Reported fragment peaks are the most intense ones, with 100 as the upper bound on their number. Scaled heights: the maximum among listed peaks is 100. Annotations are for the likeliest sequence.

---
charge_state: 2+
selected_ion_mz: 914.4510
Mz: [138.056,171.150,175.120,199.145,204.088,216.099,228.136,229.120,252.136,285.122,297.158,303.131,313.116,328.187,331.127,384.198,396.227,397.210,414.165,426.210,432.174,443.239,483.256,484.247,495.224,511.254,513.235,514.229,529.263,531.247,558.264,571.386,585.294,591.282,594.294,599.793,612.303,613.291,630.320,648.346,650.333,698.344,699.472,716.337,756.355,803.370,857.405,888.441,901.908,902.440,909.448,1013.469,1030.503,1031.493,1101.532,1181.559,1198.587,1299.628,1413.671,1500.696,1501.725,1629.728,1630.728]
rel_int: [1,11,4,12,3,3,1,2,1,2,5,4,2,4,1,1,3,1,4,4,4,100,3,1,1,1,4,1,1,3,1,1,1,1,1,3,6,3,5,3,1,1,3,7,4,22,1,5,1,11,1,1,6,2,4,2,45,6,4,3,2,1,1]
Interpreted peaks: 175.120 [y_1 +R], 443.239 [y_4 +PGN], 558.264 [y_5 +D], 716.337 [y_7 +GT], 803.370 [y_8 +S], 902.440 [y_9 +V], 1030.503 [y_10 +Q], 1101.532 [y_11 +A], 1198.587 [y_12 +P], 599.793 [y_12^2], 1299.628 [y_13 +T], 1413.671 [y_14 +N], 1500.696 [y_15 +S], 1629.728 [y_16 +E], 199.145 [b_2 +VV], 328.187 [b_3 +E], 529.263 [b_5 +SN], 630.320 [b_6 +T], 426.210 [y_4-17], 1013.469 [y_10-17], 1181.559 [y_12-17], 591.282 [y_12-17^2], 698.344 [y_14-18^2], 397.210 [b_4-18], 511.254 [b_5-18], 612.303 [b_6-18], 613.291 [b_6-17], 909.448 [b_9-17], 171.150 [a_2], 216.099 [NT internal], 228.136 [QV internal], 229.120 [VE internal], 285.122 [SNT-18 internal], 297.158 [PAQ internal], 303.131 [SNT internal], 313.116 [ESN-18 internal], 331.127 [ESN internal], 396.227 [PAQV internal], 432.174 [ESNT internal], 483.256 [PAQVS internal], 1630.728 [y_16 isotope]
Call: VVESNTPAQVSGTDPGNR, 99%
PTMs: none
Error: +6.3 ppm
Matched intensity: 86%
Cleavages seen: 13 of 17
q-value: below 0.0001
Measured neutral mass: 1826.887 Da
Order not fixed by the main ion series: G12-T13, P15-N17

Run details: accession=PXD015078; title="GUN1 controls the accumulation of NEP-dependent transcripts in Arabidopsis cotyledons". The sample originates from Arabidopsis thaliana. Conditions of this sample: strain: Col-0; genotype: wild type; material: seedlings (cotyledons); treatment: lincomycin; time: 6 days after sowing; extract: soluble protein fraction. Proteolysis: trypsin. Instrument: Q Exactive.